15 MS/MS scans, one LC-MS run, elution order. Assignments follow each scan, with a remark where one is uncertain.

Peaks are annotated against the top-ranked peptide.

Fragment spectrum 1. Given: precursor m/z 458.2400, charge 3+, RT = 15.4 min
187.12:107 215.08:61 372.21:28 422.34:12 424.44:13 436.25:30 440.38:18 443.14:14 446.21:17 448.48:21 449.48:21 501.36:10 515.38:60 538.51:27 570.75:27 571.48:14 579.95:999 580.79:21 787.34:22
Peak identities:
| m/z | ion |
|---|---|
| 515.38 | y9²⁺ |
| 579.95 | y10²⁺ +E |
| 215.08 | b2 +TI |
| 787.34 | b7 |
| 570.75 | y10-H2O²⁺ |
| 187.12 | a2 |
Ranking: {"TIEVSAE(+57.02)RDPAK": "unlikely, 15%", "TIEVSAERDPAK(+57.02)": "unlikely, 10%", "TIEVSAERD(+57.02)PAK": "unlikely, 5%", "other": "likely, 70%"}

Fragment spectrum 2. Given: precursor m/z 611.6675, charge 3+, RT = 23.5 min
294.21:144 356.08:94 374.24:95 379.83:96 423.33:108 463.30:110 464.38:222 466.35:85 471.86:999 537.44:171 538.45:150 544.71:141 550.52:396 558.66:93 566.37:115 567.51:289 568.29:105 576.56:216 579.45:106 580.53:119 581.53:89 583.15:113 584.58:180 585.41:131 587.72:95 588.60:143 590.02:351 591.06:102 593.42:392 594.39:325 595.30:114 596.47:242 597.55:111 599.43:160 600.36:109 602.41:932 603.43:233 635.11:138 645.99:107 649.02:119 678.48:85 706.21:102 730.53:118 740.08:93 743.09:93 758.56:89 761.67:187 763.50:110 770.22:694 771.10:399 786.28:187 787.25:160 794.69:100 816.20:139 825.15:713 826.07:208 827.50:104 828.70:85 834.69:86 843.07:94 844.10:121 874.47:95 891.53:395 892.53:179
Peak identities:
| m/z | ion |
|---|---|
| 294.21 | y2 +FK |
| 423.33 | y3 +E |
| 537.44 | y4 +N |
| 763.50 | y6 +LI |
| 891.53 | y7 +Q |
| 645.99 | y10²⁺ +RKN(+0.98) |
| 825.15 | y13²⁺ +TQE |
| 550.52 | y13³⁺ |
| 827.50 | b7 |
| 471.86 | b8²⁺ +N(+0.98) |
| 649.02 | b11²⁺ +QLI |
| 706.21 | b12²⁺ +N |
| 770.22 | b13²⁺ +E |
| 844.10 | b14²⁺ +F |
| 892.53 | y7 M+1 |
Ranking: {"AITQERKN(+0.98)QLINEFK": "likely, 75%", "AITQERKNQ(+0.98)LINEFK": "unlikely, 15%"}
Protein match: Small ribosomal subunit protein uS15 (rpsO, P21473)

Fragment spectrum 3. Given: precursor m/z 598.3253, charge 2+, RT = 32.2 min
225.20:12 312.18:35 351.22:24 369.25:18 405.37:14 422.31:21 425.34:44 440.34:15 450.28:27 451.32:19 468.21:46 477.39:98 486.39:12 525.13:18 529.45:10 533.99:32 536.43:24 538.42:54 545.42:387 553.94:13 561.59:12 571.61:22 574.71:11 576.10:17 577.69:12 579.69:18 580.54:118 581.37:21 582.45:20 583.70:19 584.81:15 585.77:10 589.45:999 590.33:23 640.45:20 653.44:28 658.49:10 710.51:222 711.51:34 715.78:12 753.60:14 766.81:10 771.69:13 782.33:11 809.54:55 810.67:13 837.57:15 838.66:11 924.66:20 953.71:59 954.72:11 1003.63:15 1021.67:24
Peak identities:
| m/z | ion |
|---|---|
| 312.18 | y2 +HR |
| 425.34 | y3 +I |
| 538.42 | y4 +I |
| 653.44 | y5 +D |
| 710.51 | y6 +G |
| 809.54 | y7 +V |
| 953.71 | y9 +GS |
| 477.39 | y9²⁺ |
| 533.99 | y10²⁺ +L |
| 1021.67 | b10 |
| 640.45 | b7-H2O |
| 589.45 | p-H2O²⁺ |
| 711.51 | y6 M+1 |
| 810.67 | y7 M+1 |
| 954.72 | y9 M+1 |
Ranking: {"ELGSVGDIIHR": "confident, 99%"}
Modifications: none
Protein match: ATP-dependent 6-phosphofructokinase (pfkA, O34529)
Cleavage: one end was not made by the enzyme
Order taken from the database: G3-S4

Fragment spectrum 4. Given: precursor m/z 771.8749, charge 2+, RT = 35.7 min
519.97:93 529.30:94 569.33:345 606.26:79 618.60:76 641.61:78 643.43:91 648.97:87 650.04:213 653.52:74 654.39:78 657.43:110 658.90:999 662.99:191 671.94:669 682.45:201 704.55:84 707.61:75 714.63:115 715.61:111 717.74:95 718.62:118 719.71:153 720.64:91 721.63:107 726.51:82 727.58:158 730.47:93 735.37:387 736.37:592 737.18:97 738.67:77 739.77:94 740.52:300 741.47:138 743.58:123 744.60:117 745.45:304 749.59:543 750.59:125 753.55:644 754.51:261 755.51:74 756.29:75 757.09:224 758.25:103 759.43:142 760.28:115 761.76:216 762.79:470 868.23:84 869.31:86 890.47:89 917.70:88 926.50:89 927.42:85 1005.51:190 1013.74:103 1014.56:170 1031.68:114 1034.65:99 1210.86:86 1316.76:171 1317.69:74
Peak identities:
| m/z | ion |
|---|---|
| 890.47 | y7 |
| 1005.51 | y8 +D |
| 1316.76 | y11 +PTI |
| 658.90 | y11²⁺ |
| 653.52 | b6 |
| 1034.65 | b9 +EHD |
| 606.26 | y5-H2O |
| 762.79 | p-H2O²⁺ |
| 1317.69 | y11 M+1 |
Ranking: {"(+26.02)-LSPTIDEHDFNTK": "unlikely, 30%", "other": "likely, 70%"}

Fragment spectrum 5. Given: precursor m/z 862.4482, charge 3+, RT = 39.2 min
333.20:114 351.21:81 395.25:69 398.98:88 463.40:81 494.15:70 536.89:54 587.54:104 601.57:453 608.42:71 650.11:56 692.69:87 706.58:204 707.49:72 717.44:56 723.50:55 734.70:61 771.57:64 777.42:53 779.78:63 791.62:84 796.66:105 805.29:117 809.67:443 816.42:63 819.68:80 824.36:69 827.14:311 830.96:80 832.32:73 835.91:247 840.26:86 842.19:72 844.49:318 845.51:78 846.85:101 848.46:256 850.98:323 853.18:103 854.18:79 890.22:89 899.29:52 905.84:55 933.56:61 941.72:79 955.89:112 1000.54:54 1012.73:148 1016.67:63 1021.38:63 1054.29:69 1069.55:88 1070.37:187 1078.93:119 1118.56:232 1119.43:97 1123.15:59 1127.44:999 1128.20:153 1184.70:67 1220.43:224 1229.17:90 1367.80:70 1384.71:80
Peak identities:
| m/z | ion |
|---|---|
| 333.20 | y3 +GQ(+0.98)K |
| 1384.71 | y13 |
| 692.69 | y13²⁺ |
| 830.96 | y15²⁺ +FE |
| 1123.15 | y20²⁺ |
| 796.66 | b7 |
| 398.98 | b7²⁺ |
| 463.40 | b8²⁺ +E |
| 536.89 | b9²⁺ +F |
| 601.57 | b10²⁺ +E |
| 650.11 | b11²⁺ +P |
| 706.58 | b12²⁺ +I |
| 791.62 | b14²⁺ +GL |
| 848.46 | b15²⁺ +N |
| 899.29 | b16²⁺ +T |
| 955.89 | b17²⁺ +L |
| 1012.73 | b18²⁺ +N |
| 1069.55 | b19²⁺ +N |
| 1127.44 | b20²⁺ +N(+0.98) |
| 1220.43 | b22²⁺ +GQ(+0.98) |
| 1367.80 | y13-NH3 |
| 1184.70 | b10-NH3 |
| 890.22 | b16-H2O²⁺ or y8 |
| 1118.56 | b20-NH3²⁺ or b20-H2O²⁺ |
Ranking: {"IARAIRDEFEPIGLNTLNNN(+0.98)GQ(+0.98)K": "possible, 50%", "IARAIRDEFEPIGLNTLNN(+0.98)N(+0.98)GQK": "unlikely, 20%", "IARAIRDEFEPIGLNTLN(+0.98)NN(+0.98)GQK": "unlikely, 15%"}
Protein match: HIT family protein (hinT, A0AAP2M0A7)

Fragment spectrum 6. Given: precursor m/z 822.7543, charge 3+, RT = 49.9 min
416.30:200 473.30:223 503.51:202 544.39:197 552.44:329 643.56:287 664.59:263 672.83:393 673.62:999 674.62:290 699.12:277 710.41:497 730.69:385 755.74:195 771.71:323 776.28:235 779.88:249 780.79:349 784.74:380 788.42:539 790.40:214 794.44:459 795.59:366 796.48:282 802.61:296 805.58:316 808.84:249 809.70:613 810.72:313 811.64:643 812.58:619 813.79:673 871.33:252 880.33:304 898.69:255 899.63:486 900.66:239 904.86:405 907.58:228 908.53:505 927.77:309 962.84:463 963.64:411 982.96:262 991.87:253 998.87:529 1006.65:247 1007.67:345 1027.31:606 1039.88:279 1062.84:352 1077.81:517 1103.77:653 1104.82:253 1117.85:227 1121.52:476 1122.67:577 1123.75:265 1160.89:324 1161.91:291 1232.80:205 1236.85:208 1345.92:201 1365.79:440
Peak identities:
| m/z | ion |
|---|---|
| 812.58 | y7 |
| 899.63 | y8 +S |
| 1062.84 | y9 +Y |
| 1345.92 | y12 +PAD |
| 673.62 | y12²⁺ |
| 780.79 | y14²⁺ +VD |
| 794.44 | b7 |
| 907.58 | b8 +I |
| 1006.65 | b9 +V |
| 1121.52 | b10 +D |
| 784.74 | b14²⁺ |
| 982.96 | b18²⁺ |
| 1039.88 | b19²⁺ +N(+0.98) |
| 1160.89 | b21²⁺ +QI |
| 664.59 | y12-H2O²⁺ |
| 900.66 | y8 M+1 |
Ranking: {"NHQDVTVIVDPADYSPVLN(+0.98)QIK": "possible, 45%", "NHQDVTVIVDPADYSPVLNQ(+0.98)IK": "unlikely, 25%", "N(+0.98)HQDVTVIVDPADYSPVLNQIK": "unlikely, 10%", "NHQ(+0.98)DVTVIVDPADYSPVLNQIK": "unlikely, 5%"}
Protein match: Bifunctional purine biosynthesis protein PurH (purH, P12048)

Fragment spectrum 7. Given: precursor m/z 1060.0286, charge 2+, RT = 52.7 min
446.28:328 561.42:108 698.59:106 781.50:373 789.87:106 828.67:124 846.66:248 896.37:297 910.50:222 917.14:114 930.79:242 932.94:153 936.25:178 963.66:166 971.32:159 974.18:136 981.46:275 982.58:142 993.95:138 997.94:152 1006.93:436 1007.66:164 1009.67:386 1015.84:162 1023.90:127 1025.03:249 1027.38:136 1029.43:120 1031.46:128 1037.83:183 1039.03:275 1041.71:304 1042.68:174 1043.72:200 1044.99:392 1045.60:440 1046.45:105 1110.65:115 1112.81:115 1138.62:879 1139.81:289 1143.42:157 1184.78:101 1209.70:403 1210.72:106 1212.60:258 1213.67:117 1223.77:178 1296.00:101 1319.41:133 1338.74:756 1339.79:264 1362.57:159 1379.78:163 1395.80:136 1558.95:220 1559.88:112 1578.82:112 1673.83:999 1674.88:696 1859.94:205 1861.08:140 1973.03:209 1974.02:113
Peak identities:
| m/z | ion |
|---|---|
| 446.28 | y3 +WIK |
| 561.42 | y4 +D |
| 781.50 | y6 +GY |
| 910.50 | y7 +E |
| 981.46 | y8 +A |
| 1110.65 | y9 +E |
| 1223.77 | y10 +L |
| 1379.78 | y11 +R |
| 1578.82 | y13 +AQ |
| 789.87 | y13²⁺ |
| 846.66 | y14²⁺ +L |
| 1009.67 | b10 |
| 1138.62 | b11 +E |
| 1209.70 | b12 +A |
| 1338.74 | b13 +E |
| 1395.80 | b14 +G |
| 698.59 | b14²⁺ |
| 1558.95 | b15 +Y |
| 1673.83 | b16 +D |
| 1859.94 | b17 +W |
| 1973.03 | b18 +I |
| 982.58 | y8 M+1 |
| 1139.81 | b11 M+1 |
| 1210.72 | b12 M+1 |
| 1339.79 | b13 M+1 |
| 1559.88 | b15 M+1 |
| 1674.88 | b16 M+1 |
| 1861.08 | b17 M+1 |
| 1974.02 | b18 M+1 |
Ranking: {"(+26.02)-SGGAELAQRLEAEGYDWIK": "likely, 75%", "other": "unlikely, 25%"}

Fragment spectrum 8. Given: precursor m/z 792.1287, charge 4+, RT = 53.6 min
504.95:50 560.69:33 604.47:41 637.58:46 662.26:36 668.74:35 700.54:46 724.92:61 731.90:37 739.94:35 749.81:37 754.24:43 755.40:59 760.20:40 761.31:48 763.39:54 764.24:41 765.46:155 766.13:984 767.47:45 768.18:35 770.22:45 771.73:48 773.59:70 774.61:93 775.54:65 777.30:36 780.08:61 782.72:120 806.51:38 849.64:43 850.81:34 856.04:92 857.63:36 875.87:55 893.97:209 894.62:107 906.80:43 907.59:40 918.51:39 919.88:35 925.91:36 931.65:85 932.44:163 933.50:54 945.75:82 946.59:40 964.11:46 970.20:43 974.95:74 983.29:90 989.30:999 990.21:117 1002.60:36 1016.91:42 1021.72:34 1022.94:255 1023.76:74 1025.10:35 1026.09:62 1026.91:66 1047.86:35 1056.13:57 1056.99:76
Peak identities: none
Ranking: none found

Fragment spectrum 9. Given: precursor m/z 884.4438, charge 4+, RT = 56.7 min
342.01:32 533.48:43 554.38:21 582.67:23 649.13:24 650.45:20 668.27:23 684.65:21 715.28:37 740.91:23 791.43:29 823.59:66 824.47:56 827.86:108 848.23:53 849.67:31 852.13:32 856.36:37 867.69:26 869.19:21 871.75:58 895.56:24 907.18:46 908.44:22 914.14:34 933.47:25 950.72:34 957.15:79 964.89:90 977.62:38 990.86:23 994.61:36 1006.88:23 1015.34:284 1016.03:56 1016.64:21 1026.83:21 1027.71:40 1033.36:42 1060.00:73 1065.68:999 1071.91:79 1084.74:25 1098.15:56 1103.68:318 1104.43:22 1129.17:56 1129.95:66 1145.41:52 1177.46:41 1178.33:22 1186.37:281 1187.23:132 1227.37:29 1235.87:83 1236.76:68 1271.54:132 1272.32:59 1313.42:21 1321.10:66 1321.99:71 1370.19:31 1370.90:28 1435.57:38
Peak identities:
| m/z | ion |
|---|---|
| 933.47 | y8 |
| 907.18 | y16²⁺ |
| 964.89 | y17²⁺ +D |
| 1015.34 | y18²⁺ +T |
| 1129.17 | y20²⁺ +DL |
| 1186.37 | y21²⁺ +N |
| 1235.87 | y22²⁺ +V |
| 1271.54 | y23²⁺ +A |
| 1370.19 | y25²⁺ +VV |
| 1103.68 | y30³⁺ |
| 895.56 | b8 |
| 994.61 | b9 +V |
| 1065.68 | b10 +A |
| 650.45 | b6-NH3 |
Ranking: {"LNNPEVEVVAVNDLTDANM(+15.99)LAHLLQYDSVHGK": "confident, 99%"}
Modifications: oxidation on M19
Protein match: Glyceraldehyde-3-phosphate dehydrogenase 1 (gapA, P09124)
Cleavage: one end was not made by the enzyme
Order taken from the database: L1-N2, N3-E7, D13-L14, A17-L24, Q25-K32

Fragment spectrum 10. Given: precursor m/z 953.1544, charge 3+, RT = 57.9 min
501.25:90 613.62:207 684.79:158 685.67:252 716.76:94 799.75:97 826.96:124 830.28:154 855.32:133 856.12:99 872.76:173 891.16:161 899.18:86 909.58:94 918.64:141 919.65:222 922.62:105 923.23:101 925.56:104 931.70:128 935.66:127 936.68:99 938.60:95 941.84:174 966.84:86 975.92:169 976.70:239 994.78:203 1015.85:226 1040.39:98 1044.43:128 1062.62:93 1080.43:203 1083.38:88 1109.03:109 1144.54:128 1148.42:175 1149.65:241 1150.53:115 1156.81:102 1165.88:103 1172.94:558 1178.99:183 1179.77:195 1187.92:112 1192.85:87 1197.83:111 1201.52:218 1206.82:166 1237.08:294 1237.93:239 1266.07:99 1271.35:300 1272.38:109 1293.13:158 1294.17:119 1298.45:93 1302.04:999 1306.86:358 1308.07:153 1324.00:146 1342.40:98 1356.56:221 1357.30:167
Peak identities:
| m/z | ion |
|---|---|
| 501.25 | b4 |
| 919.65 | b17²⁺ |
| 975.92 | b18²⁺ +L |
| 1271.35 | b23²⁺ |
| 1306.86 | b24²⁺ +A |
| 1206.82 | b22²⁺ or y11 |
Ranking: {"NRDDGRVEILAEGPEN(+0.98)ALQSFVEAVK": "possible, 55%", "NRDDGRVEILAEGPENALQ(+0.98)SFVEAVK": "unlikely, 10%", "other": "unlikely, 35%"}

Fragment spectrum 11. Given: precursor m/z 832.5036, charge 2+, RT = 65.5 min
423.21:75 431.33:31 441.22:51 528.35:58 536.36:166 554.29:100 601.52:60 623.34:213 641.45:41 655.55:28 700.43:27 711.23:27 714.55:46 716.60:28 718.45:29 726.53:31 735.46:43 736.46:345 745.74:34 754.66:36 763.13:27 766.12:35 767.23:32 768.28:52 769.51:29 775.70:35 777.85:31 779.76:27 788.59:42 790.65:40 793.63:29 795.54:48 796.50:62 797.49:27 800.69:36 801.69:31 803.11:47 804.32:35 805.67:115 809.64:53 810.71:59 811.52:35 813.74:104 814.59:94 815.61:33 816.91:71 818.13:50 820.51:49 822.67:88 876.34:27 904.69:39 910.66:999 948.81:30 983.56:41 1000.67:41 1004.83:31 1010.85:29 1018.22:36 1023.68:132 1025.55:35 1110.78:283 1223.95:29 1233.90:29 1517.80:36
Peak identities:
| m/z | ion |
|---|---|
| 431.33 | y5 |
| 601.52 | y7 +GI |
| 714.55 | y8 +I |
| 813.74 | y9 +V |
| 910.66 | y10 +P |
| 1023.68 | y11 +I |
| 1110.78 | y12 +S |
| 1223.95 | y13 +L |
| 763.13 | y16²⁺ +AET |
| 441.22 | b4 |
| 554.29 | b5 +L |
| 641.45 | b6 +S |
| 754.66 | b7 +I |
| 1233.90 | b12 |
| 796.50 | y9-NH3 |
| 423.21 | b4-H2O |
| 536.36 | b5-H2O |
| 623.34 | b6-H2O |
| 736.46 | b7-H2O |
| 726.53 | a7 |
| 797.49 | y9-NH3 M+1 |
Ranking: {"(+26.02)-IAETLSIPVIGIGAGVK": "probable, 85%", "other": "unlikely, 15%"}
Modifications: an acetaldehyde adduct on the N-terminus
Protein match: 3-methyl-2-oxobutanoate hydroxymethyltransferase (panB, P52996)
Order taken from the database: A2-T4, G11-I12, G13-K17

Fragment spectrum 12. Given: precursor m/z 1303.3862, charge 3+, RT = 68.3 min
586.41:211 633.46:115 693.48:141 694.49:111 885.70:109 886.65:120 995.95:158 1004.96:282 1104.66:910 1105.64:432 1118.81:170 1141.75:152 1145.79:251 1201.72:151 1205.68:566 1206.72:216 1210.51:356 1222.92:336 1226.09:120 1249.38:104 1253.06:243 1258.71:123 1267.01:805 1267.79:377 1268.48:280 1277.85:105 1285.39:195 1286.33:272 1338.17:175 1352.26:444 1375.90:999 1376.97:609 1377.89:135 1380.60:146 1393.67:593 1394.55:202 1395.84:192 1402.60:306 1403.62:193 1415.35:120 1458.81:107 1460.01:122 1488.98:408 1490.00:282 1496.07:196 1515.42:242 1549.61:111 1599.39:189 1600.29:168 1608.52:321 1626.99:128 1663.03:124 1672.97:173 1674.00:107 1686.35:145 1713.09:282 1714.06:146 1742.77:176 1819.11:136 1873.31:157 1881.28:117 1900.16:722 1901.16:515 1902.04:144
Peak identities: none
Ranking: no confident match

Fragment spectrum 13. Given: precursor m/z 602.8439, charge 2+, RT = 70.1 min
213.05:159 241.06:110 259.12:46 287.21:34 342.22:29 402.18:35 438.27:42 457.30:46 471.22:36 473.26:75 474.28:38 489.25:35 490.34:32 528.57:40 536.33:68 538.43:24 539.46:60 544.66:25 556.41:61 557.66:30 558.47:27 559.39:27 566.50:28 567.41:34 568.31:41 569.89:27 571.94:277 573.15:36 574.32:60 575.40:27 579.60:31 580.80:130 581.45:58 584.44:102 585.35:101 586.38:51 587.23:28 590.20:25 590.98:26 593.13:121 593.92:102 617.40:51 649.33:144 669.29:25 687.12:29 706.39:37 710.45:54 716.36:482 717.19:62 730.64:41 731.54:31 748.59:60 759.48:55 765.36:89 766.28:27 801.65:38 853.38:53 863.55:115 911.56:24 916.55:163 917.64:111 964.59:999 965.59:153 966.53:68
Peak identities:
| m/z | ion |
|---|---|
| 536.33 | y4 |
| 649.33 | y5 +I |
| 748.59 | y6 +V |
| 863.55 | y7 +D |
| 964.59 | y8 +T |
| 241.06 | b2 +(+26.02)-TI |
| 342.22 | b3 +T |
| 457.30 | b4 +D |
| 556.41 | b5 +V |
| 669.29 | b6 +I |
| 911.56 | b8 +EL |
| 538.43 | b5-H2O |
| 213.05 | a2 |
| 965.59 | y8 M+1 |
Ranking: {"(+26.02)-TITDVIELFK": "probable, 85%", "other": "unlikely, 15%"}
Modifications: an acetaldehyde adduct on the N-terminus
Protein match: Methylthioribose kinase (mtnK, O31663)
Order taken from the database: T1-I2, E7-L8, F9-K10

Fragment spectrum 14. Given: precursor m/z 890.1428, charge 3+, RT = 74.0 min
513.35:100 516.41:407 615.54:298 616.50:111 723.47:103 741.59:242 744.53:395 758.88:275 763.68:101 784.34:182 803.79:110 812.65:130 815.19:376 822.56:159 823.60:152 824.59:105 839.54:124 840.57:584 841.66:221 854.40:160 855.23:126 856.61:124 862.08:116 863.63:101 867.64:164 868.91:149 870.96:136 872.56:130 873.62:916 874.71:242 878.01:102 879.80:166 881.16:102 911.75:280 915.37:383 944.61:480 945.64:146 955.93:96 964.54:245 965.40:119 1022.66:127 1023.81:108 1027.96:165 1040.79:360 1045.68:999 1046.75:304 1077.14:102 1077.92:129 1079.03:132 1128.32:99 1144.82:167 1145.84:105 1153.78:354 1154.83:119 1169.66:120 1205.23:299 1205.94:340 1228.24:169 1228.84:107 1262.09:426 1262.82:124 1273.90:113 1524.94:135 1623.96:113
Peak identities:
| m/z | ion |
|---|---|
| 516.41 | y5 |
| 615.54 | y6 +V |
| 744.53 | y7 +E |
| 873.62 | y8 +E |
| 944.61 | y9 +A |
| 1045.68 | y10 +T |
| 1144.82 | y11 +V |
| 1273.90 | y12 +E |
| 815.19 | y15²⁺ +LNQ |
| 879.80 | y16²⁺ +E |
| 915.37 | y17²⁺ +A |
| 964.54 | y18²⁺ +V |
| 1079.03 | y20²⁺ +DL |
| 1128.32 | y21²⁺ +V |
| 1228.24 | y23²⁺ +SL |
| 513.35 | b5 |
| 741.59 | b7 +DL |
| 840.57 | b8 +V |
| 911.75 | b9 +A |
| 1040.79 | b10 +E |
| 1153.78 | b11 +L |
| 1524.94 | b14 +NQE |
| 1623.96 | b15 +V |
| 1027.96 | b19²⁺ |
| 1077.14 | b20²⁺ +V |
| 1169.66 | b22²⁺ +NA |
| 1205.23 | b23²⁺ +A |
| 1262.09 | b24²⁺ +L |
| 856.61 | y8-NH3 |
| 723.47 | b7-H2O |
| 822.56 | b8-H2O |
| 1022.66 | b10-H2O |
| 803.79 | b15-H2O²⁺ |
| 812.65 | b15²⁺ or a8 |
| 616.50 | y6 M+1 |
| 841.66 | b8 M+1 |
| 874.71 | y8 M+1 |
| 945.64 | y9 M+1 |
| 1046.75 | y10 M+1 |
| 1145.84 | y11 M+1 |
| 1154.83 | b11 M+1 |
Ranking: {"NVSLVDLVAELNQEVTAEEVNAALK": "confident, 99%"}
Modifications: none
Protein match: Glyceraldehyde-3-phosphate dehydrogenase 1 (gapA, P09124)
Cleavage: one end was not made by the enzyme
Order taken from the database: N1-V2, S3-L4, D6-L7, N12-Q13, N21-A22

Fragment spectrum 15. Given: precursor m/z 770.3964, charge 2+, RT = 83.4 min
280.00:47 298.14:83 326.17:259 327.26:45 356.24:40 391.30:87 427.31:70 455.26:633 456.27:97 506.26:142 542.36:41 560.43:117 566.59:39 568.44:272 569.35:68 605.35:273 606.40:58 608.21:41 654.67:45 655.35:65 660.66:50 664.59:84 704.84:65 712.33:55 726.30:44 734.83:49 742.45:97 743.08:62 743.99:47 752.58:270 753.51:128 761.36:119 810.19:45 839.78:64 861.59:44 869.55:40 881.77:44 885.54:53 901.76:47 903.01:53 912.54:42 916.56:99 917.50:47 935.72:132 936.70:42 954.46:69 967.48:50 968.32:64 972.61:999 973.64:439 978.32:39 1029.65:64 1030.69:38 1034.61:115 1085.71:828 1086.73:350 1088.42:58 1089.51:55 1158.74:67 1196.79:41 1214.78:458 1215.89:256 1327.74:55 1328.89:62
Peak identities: none
Ranking: unassigned

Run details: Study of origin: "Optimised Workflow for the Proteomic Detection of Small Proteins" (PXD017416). Source species: Bacillus subtilis subsp. subtilis str. 168. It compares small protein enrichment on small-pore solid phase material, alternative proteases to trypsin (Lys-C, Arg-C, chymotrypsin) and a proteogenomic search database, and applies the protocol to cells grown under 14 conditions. The sample: strain: 168 trp+; material: cells (intracellular proteins); extract: Lys-C digest; method: LTQ Orbitrap Elite, CID. Digestion of the proteins employed trypsin. The method of fragmentation was CID. Fragment m/z values are accurate only to about 0.5.